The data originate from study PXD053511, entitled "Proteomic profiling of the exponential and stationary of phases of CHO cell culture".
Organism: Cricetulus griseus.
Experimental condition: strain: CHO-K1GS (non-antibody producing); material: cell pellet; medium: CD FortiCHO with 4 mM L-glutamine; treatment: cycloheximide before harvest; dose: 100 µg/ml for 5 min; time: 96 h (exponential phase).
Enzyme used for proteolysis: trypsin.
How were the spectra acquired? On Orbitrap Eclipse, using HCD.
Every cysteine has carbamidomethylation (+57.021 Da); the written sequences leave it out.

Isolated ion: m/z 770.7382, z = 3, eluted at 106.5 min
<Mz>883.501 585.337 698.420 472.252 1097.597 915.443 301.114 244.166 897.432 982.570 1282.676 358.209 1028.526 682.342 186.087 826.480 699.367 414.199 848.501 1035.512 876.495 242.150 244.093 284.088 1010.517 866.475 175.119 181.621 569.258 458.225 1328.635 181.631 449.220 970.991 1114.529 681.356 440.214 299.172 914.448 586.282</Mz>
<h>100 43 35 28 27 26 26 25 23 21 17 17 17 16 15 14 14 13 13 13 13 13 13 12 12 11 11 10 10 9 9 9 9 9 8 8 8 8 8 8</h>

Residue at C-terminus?
Lysine [K].

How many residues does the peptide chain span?
21 residues in total.

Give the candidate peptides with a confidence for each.
1. QTLDQLSEIGQDVGQLLNNPK, 99%

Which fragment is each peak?
186.087 = internal GQ; 242.150 = internal QL; 244.093 = internal DQ; 244.166 = y2+; 299.172 = internal IGQ; 301.114 = internal GQD; 358.209 = y3+; 414.199 = internal IGQD; 440.214 = b4-H2O+; 458.225 = b4+; 472.252 = y4+; 569.258 = b5-NH3+; 585.337 = y5+; 586.282 = b5+; 681.356 = b6-H2O+; 682.342 = b6-NH3+; 698.420 = y6+; 699.367 = b6+; 826.480 = y7+; 866.475 = y8-NH3+; 883.501 = y8+; 897.432 = b8-H2O+; 915.443 = b8+; 982.570 = y9+; 1010.517 = b9-H2O+; 1028.526 = b9+; 1097.597 = y10+; 1282.676 = y12+; 1328.635 = b12+

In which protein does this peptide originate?
Utrophin (Utrn, A0A8C2MXZ2), residues 585 to 605 (other genes whose proteins hold it: 1).

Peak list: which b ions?
b4, b5, b6, b8, b9 and b12.

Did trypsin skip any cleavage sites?
No.

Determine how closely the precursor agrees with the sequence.
Theory gives m/z 770.7360; the error is then +2.8 ppm.